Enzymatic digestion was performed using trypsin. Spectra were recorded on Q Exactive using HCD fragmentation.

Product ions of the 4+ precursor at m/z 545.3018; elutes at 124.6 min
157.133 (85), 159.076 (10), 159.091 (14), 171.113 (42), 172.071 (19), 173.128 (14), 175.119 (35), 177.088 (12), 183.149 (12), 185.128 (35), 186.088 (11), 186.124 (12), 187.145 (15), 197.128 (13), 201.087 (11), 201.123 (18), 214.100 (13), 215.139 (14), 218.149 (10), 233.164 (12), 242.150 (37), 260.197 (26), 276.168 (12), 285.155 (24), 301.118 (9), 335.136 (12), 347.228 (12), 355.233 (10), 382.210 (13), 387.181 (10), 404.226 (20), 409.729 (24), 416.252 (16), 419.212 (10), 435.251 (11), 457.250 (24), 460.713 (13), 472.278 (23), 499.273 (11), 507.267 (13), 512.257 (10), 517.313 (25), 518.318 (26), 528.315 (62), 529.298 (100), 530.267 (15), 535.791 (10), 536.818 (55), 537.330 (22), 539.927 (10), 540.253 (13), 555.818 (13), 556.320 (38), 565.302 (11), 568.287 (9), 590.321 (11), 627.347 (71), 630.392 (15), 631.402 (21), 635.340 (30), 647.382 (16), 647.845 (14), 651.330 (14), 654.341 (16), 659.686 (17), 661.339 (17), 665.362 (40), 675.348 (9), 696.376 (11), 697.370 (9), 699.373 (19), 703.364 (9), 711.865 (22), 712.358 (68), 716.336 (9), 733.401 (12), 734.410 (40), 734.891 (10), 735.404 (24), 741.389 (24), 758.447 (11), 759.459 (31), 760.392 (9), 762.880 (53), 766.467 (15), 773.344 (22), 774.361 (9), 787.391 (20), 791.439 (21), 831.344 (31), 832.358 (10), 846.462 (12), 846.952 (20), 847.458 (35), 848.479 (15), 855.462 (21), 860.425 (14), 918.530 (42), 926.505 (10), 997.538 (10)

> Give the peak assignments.
218.149,y2+ +AK
416.252,y4+ +PT
627.347,y6+ +PN
741.389,y7+ +N
435.251,y8++ +K
926.505,y9+ +G
997.538,y10+ +A
499.273,y10++
555.818,y11++ +L
734.891,y14++ +DKD
791.439,y15++ +L
855.462,y16++ +Q
665.362,y19+++ +NGI
185.128,b2+ +AL
201.123,y2-NH3+
846.462,y16-H2O++
846.952,y16-NH3++
157.133,a2+
285.155,int LNG
847.458,y16-NH3++ iso1

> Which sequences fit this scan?
ALNGIQLDKDLAGKNPNPTAK
Probability correct: 0.99
Apparently also in the isolation window: AVALVYPEVK (2+, m/z 544.82): b2+ 171.113, b3+ 242.150, b4+ 355.233, y4+ 472.278, y5+ 635.340, y6+ 734.410, y8+ 918.530